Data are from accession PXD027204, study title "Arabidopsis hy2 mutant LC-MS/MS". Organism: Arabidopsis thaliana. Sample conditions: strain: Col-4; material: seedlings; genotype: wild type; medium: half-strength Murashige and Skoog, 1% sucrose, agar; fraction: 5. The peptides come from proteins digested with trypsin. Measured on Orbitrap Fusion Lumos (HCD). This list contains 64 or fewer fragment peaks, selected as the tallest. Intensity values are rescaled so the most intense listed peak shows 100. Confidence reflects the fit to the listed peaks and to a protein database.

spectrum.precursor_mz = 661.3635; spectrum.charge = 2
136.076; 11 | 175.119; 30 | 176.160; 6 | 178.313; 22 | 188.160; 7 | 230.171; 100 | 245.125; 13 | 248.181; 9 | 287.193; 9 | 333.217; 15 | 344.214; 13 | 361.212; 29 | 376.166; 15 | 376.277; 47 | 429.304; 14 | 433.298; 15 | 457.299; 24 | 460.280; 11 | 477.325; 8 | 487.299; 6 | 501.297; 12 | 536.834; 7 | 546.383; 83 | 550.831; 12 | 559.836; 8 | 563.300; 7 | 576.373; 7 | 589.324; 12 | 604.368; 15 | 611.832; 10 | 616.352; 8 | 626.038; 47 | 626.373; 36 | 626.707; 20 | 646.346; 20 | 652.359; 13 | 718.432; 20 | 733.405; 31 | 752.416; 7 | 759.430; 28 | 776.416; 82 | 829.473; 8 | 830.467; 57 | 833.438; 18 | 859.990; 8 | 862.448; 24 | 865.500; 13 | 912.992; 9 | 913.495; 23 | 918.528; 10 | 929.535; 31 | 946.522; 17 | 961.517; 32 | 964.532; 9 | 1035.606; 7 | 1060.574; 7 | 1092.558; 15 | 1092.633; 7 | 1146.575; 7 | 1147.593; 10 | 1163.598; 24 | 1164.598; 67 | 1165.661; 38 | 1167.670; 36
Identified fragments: 175.119 (y1+); 563.300 (y5+); 733.405 (y7+); 862.448 (y8+); 961.517 (y9+); 361.212 (b1+); 460.280 (b2+); 589.324 (b3+); 646.346 (b4+); 759.430 (b5+); 830.467 (b6+); 929.535 (b7+); 1060.574 (b8+); 245.125 (y2-NH3+); 376.166 (y3-NH3+); 333.217 (a1+); 652.359 (precursor-H2O++); 230.171 (whole tag)
Call: (tmt)-MVEGLAVMSR, 0.99
Modified residues: a TMT 6/10/11-plex tag on the N-terminus
Calculated mass: 1320.7097 Da
Matched intensity: 35%
Bonds covered: 9 of 9
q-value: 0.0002
Probably co-isolated: (tmt)-GGLFGDGIK(tmt) (2+, m/z 661.40): 344.214 (b2+); 376.277 (y1+); 457.299 (b3+); 546.383 (y3+); 604.368 (b4+); 718.432 (y5+); 776.416 (b6+); 833.438 (b7+); 865.500 (y6+); 946.522 (b8+); 1035.606 (y8+)